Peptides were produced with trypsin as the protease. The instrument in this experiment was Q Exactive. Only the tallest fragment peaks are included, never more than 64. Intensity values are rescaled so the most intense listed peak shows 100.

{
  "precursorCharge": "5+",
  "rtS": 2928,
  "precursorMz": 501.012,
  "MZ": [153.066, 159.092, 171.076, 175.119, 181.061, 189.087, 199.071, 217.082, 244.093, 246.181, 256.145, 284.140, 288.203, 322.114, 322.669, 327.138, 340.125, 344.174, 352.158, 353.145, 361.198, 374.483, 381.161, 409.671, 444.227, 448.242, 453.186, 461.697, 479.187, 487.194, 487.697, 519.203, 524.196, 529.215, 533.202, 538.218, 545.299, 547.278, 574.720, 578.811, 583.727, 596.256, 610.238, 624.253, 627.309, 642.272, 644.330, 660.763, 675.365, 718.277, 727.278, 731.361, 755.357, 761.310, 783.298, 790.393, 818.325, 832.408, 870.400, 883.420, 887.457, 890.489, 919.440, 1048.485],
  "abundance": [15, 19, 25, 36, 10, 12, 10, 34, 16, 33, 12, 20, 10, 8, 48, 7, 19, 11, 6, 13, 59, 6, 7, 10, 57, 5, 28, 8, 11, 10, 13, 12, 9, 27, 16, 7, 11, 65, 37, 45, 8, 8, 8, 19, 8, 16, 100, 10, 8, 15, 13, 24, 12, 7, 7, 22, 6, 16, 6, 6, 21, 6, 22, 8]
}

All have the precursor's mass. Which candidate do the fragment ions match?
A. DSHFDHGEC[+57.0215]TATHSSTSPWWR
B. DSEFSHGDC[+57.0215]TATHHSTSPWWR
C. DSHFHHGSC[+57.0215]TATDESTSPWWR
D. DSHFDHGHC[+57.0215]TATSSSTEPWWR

C (DSHFHHGSC[+57.0215]TATDESTSPWWR). Matched b and y fragment ions: 10 for A, 8 for B, 20 for C and 9 for D.

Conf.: firm
Explained peaks: 159.092 -> Imm-W; 171.076 -> internal ST-H2O; 175.119 -> y(1); 189.087 -> internal ST; 199.071 -> internal TD-H2O; 217.082 -> internal TD; 256.145 -> internal PW-CO; 284.140 -> internal PW; 322.114 -> b(3)-H2O; 322.669 -> y(4)^2+; 340.125 -> b(3); 344.174 -> y(2)-NH3; 361.198 -> y(2); 381.161 -> b(6)^2+; 409.671 -> b(7)^2+; 453.186 -> b(8)^2+; 487.194 -> b(4); 524.196 -> b(9)-H2O^2+; 533.202 -> b(9)^2+; 547.278 -> y(3); 574.720 -> b(10)-H2O^2+; 583.727 -> b(10)^2+; 596.256 -> a(5); 610.238 -> b(11)-H2O^2+; 624.253 -> b(5); 627.309 -> y(4)-NH3; 644.330 -> y(4); 660.763 -> b(12)-H2O^2+; 718.277 -> b(13)-H2O^2+; 727.278 -> b(13)^2+; 731.361 -> y(5); 761.310 -> b(6); 818.325 -> b(7); 832.408 -> y(6); 919.440 -> y(7); 1048.485 -> y(8)